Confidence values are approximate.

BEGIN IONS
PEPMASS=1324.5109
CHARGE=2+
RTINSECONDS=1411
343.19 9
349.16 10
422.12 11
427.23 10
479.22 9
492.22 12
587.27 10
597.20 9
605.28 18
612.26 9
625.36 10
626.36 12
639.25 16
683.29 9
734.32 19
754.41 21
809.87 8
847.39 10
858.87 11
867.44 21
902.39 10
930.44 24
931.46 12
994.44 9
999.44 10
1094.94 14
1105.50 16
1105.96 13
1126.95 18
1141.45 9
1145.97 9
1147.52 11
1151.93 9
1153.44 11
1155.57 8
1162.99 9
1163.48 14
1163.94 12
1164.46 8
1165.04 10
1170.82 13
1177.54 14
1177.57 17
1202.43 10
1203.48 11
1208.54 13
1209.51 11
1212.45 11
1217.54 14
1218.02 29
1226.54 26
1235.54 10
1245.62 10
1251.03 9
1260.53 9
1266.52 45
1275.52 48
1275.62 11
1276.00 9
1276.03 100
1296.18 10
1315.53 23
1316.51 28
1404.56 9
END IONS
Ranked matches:
* KPDGVKESTES(+79.97)S(+79.97)NTT(+79.97)IEDEDVK: unlikely, 15%
* KPDGVKES(+79.97)TESS(+79.97)NTT(+79.97)IEDEDVK: unlikely, 10%
* KPDGVKES(+79.97)TES(+79.97)SNTT(+79.97)IEDEDVK: unlikely, 10%
* KPDGVKES(+79.97)TES(+79.97)S(+79.97)NTTIEDEDVK: unlikely, 5%
The fragments leave the site open.
Fragment assignments under the best match:
y3-H2O: 343.19
y5-H2O: 587.27
y5: 605.28
b6: 625.36
y6: 734.32
b7: 754.41
y7: 847.39
y8-H3PO4: 930.44
prec-H3PO4(2+): 1275.52
prec-H3PO4(2+) isotope: 1276.03
prec-H2O(2+): 1315.53

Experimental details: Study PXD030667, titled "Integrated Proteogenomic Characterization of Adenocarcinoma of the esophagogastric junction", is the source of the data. Taxonomy: Homo sapiens. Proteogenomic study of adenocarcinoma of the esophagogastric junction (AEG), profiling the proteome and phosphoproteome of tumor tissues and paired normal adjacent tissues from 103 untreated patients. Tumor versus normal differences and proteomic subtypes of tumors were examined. The protease used was trypsin. Acquisition instrument: autoflex.